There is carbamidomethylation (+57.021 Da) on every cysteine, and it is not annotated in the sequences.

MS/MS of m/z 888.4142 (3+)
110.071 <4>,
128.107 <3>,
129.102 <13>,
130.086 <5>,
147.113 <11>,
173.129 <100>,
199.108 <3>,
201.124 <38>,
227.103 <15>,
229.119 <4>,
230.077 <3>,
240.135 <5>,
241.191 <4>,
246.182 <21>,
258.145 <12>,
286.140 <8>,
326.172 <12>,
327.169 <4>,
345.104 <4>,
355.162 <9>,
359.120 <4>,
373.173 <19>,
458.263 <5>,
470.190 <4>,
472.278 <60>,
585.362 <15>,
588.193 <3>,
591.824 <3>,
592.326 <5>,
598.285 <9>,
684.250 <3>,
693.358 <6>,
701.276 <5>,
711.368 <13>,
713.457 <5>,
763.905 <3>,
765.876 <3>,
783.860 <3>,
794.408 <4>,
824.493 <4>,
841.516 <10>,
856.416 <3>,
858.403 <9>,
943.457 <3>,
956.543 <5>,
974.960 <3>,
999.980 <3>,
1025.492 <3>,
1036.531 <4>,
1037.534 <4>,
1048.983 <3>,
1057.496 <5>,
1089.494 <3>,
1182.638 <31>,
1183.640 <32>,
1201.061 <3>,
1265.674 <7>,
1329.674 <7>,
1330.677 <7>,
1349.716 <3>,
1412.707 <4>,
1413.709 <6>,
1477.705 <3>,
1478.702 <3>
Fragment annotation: 147.113 y1 +K | 246.182 y2 +V | 472.278 y4 +PE | 585.362 y5 +L | 713.457 y6 +K | 841.516 y7 +Q | 956.543 y8 +D | 1182.638 y10 +PE | 591.824 y10 2+ | 1329.674 y11 +M[Oxidation] | 201.124 b2 +SL | 258.145 b3 +G | 373.173 b4 +D | 129.102 y1-H2O | 130.086 y1-NH3 | 824.493 y7-NH3 | 1265.674 y11-CH4SO | 1412.707 y12-CH4SO | 240.135 b3-H2O | 355.162 b4-H2O | 173.129 a2 | 199.108 int PE-CO | 227.103 int PE | 229.119 int DL | 230.077 int N[Deamidated]N | 286.140 int LGD | 326.172 int PEV | 345.104 int N[Deamidated]ND | 359.120 int NDE | 470.190 int PEDQ | 598.285 int PEDQK | 711.368 int PEDQKL | 327.169 int PEV isotope | 592.326 y10 2+ isotope | 1183.640 y10 isotope | 1330.677 y11 isotope | 1413.709 y12-CH4SO isotope
Likeliest peptide: SLGDLN[Deamidated]NDENLM[Oxidation]M[Oxidation]PEDQKLPEVK via the M+1 peak [fair, 80%] or SLGDLNN[Deamidated]DEN[Deamidated]LM[Oxidation]M[Oxidation]PEDQKLPEVK [speculative, 5%] or none of these [speculative, 15%]

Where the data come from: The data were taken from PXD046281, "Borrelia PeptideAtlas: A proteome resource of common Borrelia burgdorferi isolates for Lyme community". Taxon: Borreliella burgdorferi. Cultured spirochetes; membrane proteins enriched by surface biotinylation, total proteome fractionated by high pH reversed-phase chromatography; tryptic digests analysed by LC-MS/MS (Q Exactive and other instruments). Sample details: run type: fraction series; strain: B31-5A4; extract: total proteome, high pH reversed-phase fractionation; fraction: fraction 10.